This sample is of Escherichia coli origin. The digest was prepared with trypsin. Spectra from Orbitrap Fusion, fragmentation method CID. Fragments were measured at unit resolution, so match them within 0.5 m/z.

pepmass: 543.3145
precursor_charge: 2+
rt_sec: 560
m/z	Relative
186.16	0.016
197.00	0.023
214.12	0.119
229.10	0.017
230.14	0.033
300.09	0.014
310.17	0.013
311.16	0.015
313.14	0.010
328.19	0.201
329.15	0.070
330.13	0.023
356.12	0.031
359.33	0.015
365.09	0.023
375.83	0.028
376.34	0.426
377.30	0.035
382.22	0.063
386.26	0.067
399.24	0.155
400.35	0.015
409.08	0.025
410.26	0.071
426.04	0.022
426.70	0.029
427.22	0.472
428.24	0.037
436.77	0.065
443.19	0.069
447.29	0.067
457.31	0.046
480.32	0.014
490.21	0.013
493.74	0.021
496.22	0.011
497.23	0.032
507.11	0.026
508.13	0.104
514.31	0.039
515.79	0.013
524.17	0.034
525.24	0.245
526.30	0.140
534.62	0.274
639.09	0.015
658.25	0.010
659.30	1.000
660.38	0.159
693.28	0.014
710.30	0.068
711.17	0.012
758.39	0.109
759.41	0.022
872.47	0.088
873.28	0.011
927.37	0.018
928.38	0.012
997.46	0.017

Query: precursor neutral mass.
Neutral mass = 2 × (m/z − 1.00728) = 1084.614 Da.

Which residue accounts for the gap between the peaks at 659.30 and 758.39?
With a residue mass of 99.07, valine (V) matches the gap of 99.09.

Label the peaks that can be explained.
- 376.34: y1 +K(+229.16)
- 447.29: y2 +A
- 659.30: y4 +DP
- 758.39: y5 +V
- 872.47: y6 +N
- 436.77: y6²⁺
- 493.74: y7²⁺ +N
- 214.12: b2 +VN
- 328.19: b3 +N
- 427.22: b4 +V
- 710.30: b7 +DPA
- 197.00: b2-NH3
- 410.26: b4-NH3
- 524.17: b5-H2O
- 525.24: b5-NH3
- 399.24: a4
- 514.31: a5
- 534.62: p-H2O²⁺
- 377.30: y1+i
- 428.24: b4+i
- 660.38: y4+i
- 711.17: b7+i
- 759.41: y5+i
- 873.28: y6+i

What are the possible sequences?
VNNVDPAK(+229.16)
Est. probability: 99%

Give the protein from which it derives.
Phosphate acetyltransferase (pta, P0A9M8), residues 201 to 208.